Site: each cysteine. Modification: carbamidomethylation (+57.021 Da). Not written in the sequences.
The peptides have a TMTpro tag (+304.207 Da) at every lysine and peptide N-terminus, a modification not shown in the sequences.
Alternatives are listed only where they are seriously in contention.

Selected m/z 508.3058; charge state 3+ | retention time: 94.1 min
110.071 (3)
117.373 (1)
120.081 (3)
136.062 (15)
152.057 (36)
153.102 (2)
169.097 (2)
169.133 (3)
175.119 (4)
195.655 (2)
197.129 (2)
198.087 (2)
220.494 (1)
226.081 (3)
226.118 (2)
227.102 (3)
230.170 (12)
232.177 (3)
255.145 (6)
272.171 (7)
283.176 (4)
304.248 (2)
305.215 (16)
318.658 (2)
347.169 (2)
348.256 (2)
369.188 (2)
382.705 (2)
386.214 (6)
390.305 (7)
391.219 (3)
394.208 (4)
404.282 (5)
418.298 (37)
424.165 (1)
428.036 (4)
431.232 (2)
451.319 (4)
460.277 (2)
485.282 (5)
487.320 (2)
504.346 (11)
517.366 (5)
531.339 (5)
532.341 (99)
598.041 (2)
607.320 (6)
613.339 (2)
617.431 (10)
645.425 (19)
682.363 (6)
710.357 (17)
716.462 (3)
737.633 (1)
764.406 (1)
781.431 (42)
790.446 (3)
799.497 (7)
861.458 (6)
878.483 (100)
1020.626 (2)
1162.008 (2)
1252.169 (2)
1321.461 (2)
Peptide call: LNIPVS(-18.01)QVNPR
Posterior probability: 90%
Mods: dehydration on S6
Molecular formula: C62[13C]7H116N18[15N]2O18
Precursor mass error: +0.2 ppm
Share of listed intensity explained: 71%
Bonds covered: 10 of 10
Ion assignments:
mz,ion
175.12,y1 +R
272.17,y2 +P
386.21,y3 +N
485.28,y4 +V
613.34,y5 +Q
682.36,y6 +S(-18.01)
781.43,y7 +V
391.22,y7++
878.48,y8 +P
418.30,b1 +L
532.34,b2 +N
645.43,b3 +I
255.15,y2-NH3
369.19,y3-NH3
764.41,y7-NH3
382.71,y7-NH3++
861.46,y8-NH3
431.23,y8-NH3++
390.31,a1
504.35,a2
617.43,a3
169.10,int(VS(-18.01))
169.13,int(PV-CO)
197.13,int(PV)
198.09,int(S(-18.01)Q)
394.21,int(PVS(-18.01)Q)
607.32,int(PVS(-18.01)QVN)
305.22,whole tag

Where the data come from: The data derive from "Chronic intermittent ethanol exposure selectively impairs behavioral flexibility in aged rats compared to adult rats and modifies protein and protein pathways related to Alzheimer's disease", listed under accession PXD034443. Taxon: Rattus norvegicus. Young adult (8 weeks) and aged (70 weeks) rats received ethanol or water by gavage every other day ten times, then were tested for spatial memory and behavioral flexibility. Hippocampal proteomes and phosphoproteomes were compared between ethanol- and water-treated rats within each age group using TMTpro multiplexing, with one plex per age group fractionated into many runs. Sample conditions: material: hippocampus; time: young adult (8 weeks old at start); extract: phosphopeptide enrichment; tmt mix: ethanol gavage and water gavage rats; fraction: 10. The digesting enzyme was trypsin. Instrument for these spectra: Q Exactive HF.